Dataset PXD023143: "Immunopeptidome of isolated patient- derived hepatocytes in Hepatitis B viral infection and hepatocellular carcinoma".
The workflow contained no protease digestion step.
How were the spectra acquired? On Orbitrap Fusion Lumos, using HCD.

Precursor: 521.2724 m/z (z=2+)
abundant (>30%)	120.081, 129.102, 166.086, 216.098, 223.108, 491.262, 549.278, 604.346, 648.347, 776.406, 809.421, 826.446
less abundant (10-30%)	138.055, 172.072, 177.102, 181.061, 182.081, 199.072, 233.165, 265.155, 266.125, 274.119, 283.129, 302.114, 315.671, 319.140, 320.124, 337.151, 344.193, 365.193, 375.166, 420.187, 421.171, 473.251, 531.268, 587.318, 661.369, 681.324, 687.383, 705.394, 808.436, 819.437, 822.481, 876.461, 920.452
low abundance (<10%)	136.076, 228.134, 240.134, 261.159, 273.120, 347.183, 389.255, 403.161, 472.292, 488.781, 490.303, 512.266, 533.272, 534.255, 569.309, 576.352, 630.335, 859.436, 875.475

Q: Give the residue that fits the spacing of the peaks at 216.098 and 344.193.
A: Between the peaks lies a gap of 128.095, matching lysine (K), for which the residue mass is 128.095.

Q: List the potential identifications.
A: SQKFLTNGF
Estimated confidence: confident
Runners-up: none

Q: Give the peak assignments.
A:
166.086	y1 +F
223.108	y2 +G
337.151	y3 +N
826.446	y7
216.098	b2 +SQ
344.193	b3 +K
491.262	b4 +F
604.346	b5 +L
705.394	b6 +T
819.437	b7 +N
876.461	b8 +G
319.140	y3-H2O
320.124	y3-NH3
420.187	y4-H2O
421.171	y4-NH3
533.272	y5-H2O
534.255	y5-NH3
681.324	y6-NH3
808.436	y7-H2O
809.421	y7-NH3
199.072	b2-NH3
473.251	b4-H2O
587.318	b5-NH3
687.383	b6-H2O
859.436	b8-NH3
576.352	a5
512.266	precursor-H2O^2
172.072	internal NG
233.165	internal FL-CO
261.159	internal FL
273.120	internal TNG
389.255	internal KFL
490.303	internal KFLT
120.081	imm(F)

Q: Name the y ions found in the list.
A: y1, y2, y3 and y7.